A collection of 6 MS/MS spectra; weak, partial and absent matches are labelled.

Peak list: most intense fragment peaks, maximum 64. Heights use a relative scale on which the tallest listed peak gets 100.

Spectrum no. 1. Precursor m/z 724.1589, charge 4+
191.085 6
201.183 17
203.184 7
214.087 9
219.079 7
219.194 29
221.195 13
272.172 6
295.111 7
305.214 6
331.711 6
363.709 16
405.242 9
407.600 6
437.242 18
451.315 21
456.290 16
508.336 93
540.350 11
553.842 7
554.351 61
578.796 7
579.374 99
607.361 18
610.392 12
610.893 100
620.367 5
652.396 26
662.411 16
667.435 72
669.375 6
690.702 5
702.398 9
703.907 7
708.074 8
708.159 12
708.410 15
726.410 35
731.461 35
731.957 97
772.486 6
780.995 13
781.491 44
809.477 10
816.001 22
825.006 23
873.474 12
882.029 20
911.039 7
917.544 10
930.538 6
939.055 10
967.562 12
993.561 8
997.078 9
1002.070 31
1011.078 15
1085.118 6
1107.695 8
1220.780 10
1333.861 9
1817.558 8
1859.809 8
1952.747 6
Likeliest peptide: (itraq8)-SK(itraq8)SPVIIQVSN(deam)GGGSFM(ox)AGK(itraq8), 0.75 or (itraq8)-SK(itraq8)SPVIIQ(deam)VSNGGGSFM(ox)AGK(itraq8), 0.15
Ions assigned, assuming the first: b(6) 2+ at 610.89, y(3) at 579.37, y(2) at 508.34, b(7) 2+ at 667.44, b(5) 2+ at 554.35, b(8) 2+ at 731.46, y(4) at 726.41, b(15)-H2O 2+ at 1002.07, b(10)-NH3 2+ at 816.00, y(1) at 451.32, b(11) 2+ at 882.03, y(5) 2+ at 437.24, b(3) 2+ at 456.29, y(4)-CH4SO at 662.41, y(4) 2+ at 363.71, precursor-CH4SO 4+ iso1 at 708.41, b(15) 2+ at 1011.08, b(9) 2+ at 781.00, precursor-CH4SO 4+ at 708.16, y(5) at 873.47, b(14) 2+ at 967.56, b(13) 2+ at 939.06, y(5)-CH4SO at 809.48, b(6) at 1220.78, y(5)-CH4SO 2+ at 405.24, b(7) at 1333.86, b(5) at 1107.70, internal FM(ox) at 295.11, internal M(ox)A at 219.08, b(9)-NH3 2+ at 772.49, internal M(ox)A-CO at 191.09, whole tag at 305.21, b(13)-NH3 2+ at 930.54, y(4)-CH4SO 2+ at 331.71

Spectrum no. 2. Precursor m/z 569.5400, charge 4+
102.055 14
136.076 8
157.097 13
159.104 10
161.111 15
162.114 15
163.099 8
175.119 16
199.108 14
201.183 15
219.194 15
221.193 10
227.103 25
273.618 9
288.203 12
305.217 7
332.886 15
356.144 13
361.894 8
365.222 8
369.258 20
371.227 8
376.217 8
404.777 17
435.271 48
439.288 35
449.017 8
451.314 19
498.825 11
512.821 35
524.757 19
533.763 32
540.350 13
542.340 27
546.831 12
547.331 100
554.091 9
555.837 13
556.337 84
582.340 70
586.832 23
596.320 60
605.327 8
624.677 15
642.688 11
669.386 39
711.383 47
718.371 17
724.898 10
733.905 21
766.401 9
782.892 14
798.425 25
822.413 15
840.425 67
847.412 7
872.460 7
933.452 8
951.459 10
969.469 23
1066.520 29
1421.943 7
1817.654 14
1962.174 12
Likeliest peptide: (itraq8)-K(itraq8)AS(ph)FSPEEEFFLR, 0.95
Ions assigned: b(5)-H3PO4 2+ at 556.34, y(4) at 582.34, y(6) at 840.43, b(5)-H2O 2+ at 596.32, y(3) at 435.27, y(5) at 711.38, b(7)-H3PO4 2+ at 669.39, b(4)-H3PO4 2+ at 512.82, b(3)-H3PO4 2+ at 439.29, y(8) 2+ at 533.76, y(8) at 1066.52, internal PE at 227.10, b(9)-H3PO4 2+ at 798.43, y(7) at 969.47, b(8)-H3PO4 2+ at 733.91, b(1) 2+ at 369.26, y(8)-H2O 2+ at 524.76, b(7) 2+ at 718.37, b(2) 2+ at 404.78, y(1) at 175.12, y(6)-H2O at 822.41, b(8) 2+ at 782.89, internal PE-CO at 199.11, immonium E at 102.06, internal PEE at 356.14, y(2) at 288.20, y(7)-H2O at 951.46, b(5) 2+ at 605.33, b(9) 2+ at 847.41, whole tag at 305.22

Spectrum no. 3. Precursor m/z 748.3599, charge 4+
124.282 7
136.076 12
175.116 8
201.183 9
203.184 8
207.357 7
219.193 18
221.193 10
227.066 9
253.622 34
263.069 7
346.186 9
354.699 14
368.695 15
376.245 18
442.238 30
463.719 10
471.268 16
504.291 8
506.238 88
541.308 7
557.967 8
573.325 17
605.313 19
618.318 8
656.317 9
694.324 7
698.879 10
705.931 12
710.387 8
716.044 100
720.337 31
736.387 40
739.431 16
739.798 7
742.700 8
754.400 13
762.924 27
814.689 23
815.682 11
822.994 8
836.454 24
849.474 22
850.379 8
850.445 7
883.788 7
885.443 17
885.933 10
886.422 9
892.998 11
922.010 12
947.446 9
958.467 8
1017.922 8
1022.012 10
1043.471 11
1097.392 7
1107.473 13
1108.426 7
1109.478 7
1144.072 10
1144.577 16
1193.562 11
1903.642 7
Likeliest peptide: no peptide assigned

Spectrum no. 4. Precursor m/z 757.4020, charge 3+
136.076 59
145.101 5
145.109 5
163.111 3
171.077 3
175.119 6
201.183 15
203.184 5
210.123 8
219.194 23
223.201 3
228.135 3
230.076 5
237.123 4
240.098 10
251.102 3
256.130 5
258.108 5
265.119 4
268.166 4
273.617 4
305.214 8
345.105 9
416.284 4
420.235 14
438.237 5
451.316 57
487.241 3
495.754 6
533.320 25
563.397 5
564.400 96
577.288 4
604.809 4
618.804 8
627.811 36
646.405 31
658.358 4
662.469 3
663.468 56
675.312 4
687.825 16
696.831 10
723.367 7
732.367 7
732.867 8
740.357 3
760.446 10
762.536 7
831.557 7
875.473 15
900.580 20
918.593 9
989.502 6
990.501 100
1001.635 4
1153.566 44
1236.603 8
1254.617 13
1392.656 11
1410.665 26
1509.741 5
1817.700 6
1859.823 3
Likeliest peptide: (itraq8)-DLLNDDYTSS(ph)VVLK(itraq8), 0.95
Ions assigned: b(6) at 990.50, y(2) at 564.40, immonium Y at 136.08, y(1) at 451.32, y(3) at 663.47, b(7) at 1153.57, b(3) at 646.41, b(10)-H3PO4 at 1410.67, b(2) at 533.32, b(5) at 875.47, b(1) at 420.24, b(8) at 1254.62, b(4) at 760.45, y(6)-H3PO4 at 918.59, internal NDD at 345.11, whole tag at 305.21, b(8)-H2O at 1236.60, y(5)-H3PO4 at 831.56, y(4) at 762.54, internal ND at 230.08, b(11)-H3PO4 at 1509.74, y(5)-H3PO4 2+ at 416.28, internal YT-CO at 237.12, internal YT at 265.12, internal LN at 228.14

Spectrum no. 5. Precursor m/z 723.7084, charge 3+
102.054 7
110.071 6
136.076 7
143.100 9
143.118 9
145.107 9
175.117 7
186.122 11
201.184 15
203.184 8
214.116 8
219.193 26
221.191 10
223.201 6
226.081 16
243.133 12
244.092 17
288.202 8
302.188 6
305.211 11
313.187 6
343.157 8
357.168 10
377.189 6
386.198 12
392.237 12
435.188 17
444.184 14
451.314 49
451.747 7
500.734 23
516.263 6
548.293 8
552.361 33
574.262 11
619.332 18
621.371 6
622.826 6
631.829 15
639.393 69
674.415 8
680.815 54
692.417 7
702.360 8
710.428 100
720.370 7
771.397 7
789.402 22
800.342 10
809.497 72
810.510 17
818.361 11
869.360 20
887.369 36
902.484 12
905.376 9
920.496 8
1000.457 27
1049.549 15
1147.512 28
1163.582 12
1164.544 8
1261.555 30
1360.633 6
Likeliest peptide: (itraq8)-SSS(ph)ATSLENVVASTK(itraq8), 0.55 or (itraq8)-SS(ph)SATSLENVVASTK(itraq8), 0.40
The site of the modification is ambiguous.
Ions assigned, assuming the first: y(4) at 710.43, y(5) at 809.50, y(3) at 639.39, y(1) at 451.31, b(6)-H2O at 887.37, y(2) at 552.36, b(9) at 1261.56, b(8) at 1147.51, b(7)-H2O at 1000.46, b(4)-H3PO4 at 619.33, y(5) iso1 at 810.51, internal EN at 244.09, internal EN-H2O at 226.08, b(8)-H3PO4 at 1049.55, b(9)-H3PO4 at 1163.58, b(1) at 392.24, internal LE at 243.13, whole tag at 305.21, b(5) at 818.36, internal NV-CO at 186.12, b(5)-H2O at 800.34, internal LEN at 357.17, b(6) at 905.38, internal NV at 214.12, b(3)-H3PO4 at 548.29, b(7)-H3PO4 at 920.50, internal ENV at 343.16, immonium E at 102.05, y(4)-H2O at 692.42, b(5)-H3PO4 at 720.37, b(10) at 1360.63, internal NVV at 313.19

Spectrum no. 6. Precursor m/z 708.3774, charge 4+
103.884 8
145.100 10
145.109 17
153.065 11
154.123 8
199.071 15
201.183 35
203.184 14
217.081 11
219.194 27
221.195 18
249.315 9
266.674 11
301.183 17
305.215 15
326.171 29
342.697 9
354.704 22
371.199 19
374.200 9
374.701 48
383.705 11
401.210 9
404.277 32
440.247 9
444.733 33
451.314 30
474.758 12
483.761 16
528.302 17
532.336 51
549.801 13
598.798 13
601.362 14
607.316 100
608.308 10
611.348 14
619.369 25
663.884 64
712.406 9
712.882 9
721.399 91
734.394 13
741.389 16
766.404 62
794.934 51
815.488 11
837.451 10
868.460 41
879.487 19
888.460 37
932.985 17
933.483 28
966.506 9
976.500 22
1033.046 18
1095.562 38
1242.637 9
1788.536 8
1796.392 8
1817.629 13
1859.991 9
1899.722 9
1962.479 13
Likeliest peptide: (itraq8)-VQSM(ox)LSEFFN(deam)GK(itraq8)EPC(cam)K(itraq8), 0.90
Ions assigned: y(7) 2+ at 721.40, y(6) 2+ at 663.88, b(4) at 766.40, b(2) at 532.34, y(8) 2+ at 794.93, y(9) 2+ at 868.46, b(7) at 1095.56, b(1) at 404.28, y(1) at 451.31, y(10) 2+ iso1 at 933.48, b(3) at 619.37, y(11) 2+ at 976.50, y(3) 2+ at 354.70, b(5) at 879.49, y(12) 2+ at 1033.05, y(10) 2+ at 932.99, internal SE-H2O at 199.07, whole tag at 305.22, b(3)-H2O at 601.36, y(2) at 611.35, internal N(deam)GK(itraq8)E at 734.39, internal SE at 217.08, b(5)-CH4SO at 815.49, y(4) at 837.45, y(7)-NH3 2+ at 712.88, b(8) at 1242.64, b(6) at 966.51

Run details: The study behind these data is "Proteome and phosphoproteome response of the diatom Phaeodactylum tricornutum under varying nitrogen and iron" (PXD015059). Sample: Phaeodactylum tricornutum. Note that the instrument was LTQ Orbitrap Velos.